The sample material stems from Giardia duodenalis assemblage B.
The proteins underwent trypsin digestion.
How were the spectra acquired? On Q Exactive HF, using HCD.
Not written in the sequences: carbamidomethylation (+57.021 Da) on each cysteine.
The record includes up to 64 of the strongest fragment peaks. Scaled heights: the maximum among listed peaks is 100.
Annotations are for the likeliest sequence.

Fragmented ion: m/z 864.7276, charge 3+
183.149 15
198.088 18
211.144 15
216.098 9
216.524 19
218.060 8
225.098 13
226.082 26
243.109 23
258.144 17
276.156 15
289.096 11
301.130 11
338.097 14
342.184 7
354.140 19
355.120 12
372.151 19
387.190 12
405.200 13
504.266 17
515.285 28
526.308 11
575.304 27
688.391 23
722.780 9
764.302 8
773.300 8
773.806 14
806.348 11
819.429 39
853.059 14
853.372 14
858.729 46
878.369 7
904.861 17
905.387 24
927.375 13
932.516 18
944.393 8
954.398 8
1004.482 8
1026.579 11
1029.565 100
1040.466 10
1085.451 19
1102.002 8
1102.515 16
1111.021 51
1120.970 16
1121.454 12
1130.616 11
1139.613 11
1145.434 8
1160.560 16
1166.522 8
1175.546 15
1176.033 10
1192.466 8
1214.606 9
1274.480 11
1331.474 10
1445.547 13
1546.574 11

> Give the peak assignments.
{"internal PL-28": 183.15, "internal NT-18": 198.09, "internal PL": 211.14, "internal NT": 216.10, "b2-18": 225.10, "b2-17": 226.08, "b2": 243.11, "y2-18": 258.14, "y2": 276.16, "internal PLM": 342.18, "b3-18": 354.14, "b3-17": 355.12, "b3": 372.15, "y3-18": 387.19, "y3": 405.20, "y4": 504.27, "y9^2": 515.29, "internal PLMLA": 526.31, "y5": 575.30, "y6": 688.39, "b12-18^2": 722.78, "b13-18^2": 773.30, "b13-17^2": 773.81, "y7": 819.43, "precursor-18^3": 858.73, "b15-18^2": 878.37, "y8": 932.52, "b16-17^2": 944.39, "y9": 1029.57, "y19-18^2": 1102.00, "y19-17^2": 1102.52, "y19^2": 1111.02, "y10": 1130.62, "b9-17": 1145.43, "y20-18^2": 1166.52, "y20^2": 1175.55, "b10-17": 1274.48, "b12-17": 1445.55, "b13-17": 1546.57}

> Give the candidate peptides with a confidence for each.
QNEPFDRDCEGNTPLMLAVEEK (almost certain)